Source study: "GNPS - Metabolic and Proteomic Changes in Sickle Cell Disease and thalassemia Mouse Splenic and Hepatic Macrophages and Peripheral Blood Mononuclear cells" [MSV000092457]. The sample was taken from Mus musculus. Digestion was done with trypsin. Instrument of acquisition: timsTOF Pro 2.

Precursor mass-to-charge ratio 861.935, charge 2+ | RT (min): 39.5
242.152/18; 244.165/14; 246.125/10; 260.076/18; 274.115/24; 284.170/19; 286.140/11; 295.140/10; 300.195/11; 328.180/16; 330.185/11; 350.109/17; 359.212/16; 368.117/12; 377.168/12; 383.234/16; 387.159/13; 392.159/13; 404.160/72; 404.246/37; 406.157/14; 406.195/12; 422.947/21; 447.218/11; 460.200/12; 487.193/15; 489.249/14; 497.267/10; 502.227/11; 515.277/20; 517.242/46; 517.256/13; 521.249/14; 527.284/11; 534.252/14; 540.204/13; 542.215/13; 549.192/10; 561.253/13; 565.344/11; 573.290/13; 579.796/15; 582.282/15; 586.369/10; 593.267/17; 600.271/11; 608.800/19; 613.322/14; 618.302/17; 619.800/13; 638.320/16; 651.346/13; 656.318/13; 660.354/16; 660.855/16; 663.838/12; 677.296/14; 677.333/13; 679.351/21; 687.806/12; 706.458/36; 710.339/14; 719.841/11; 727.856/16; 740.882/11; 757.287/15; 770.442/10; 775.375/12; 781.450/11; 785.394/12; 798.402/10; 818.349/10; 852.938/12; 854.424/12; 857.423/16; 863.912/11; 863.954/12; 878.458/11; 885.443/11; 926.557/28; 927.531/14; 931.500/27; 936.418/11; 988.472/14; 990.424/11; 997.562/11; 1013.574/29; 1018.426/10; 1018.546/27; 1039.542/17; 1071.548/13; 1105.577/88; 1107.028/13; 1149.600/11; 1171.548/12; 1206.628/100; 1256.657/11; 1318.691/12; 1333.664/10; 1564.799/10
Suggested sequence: C(pyrocam)FLLTSSADVIEKEK
Confidence in the match: weak, 40%
Competing matches: none of these - weak, 60%
Identified fragments:
- 286.14: internal-ADV
- 404.16: b_3+
- 404.25: y_3+
- 489.25: a_4+
- 515.28: y_4-H2O+
- 517.24: b_4+
- 618.30: b_5+
- 651.35: y_12-H2O++
- 660.35: y_12++
- 660.86: y_12++ isotope
- 852.94: prec-H2O++
- 931.50: y_8+
- 1018.55: y_9+
- 1105.58: y_10+
- 1206.63: y_11+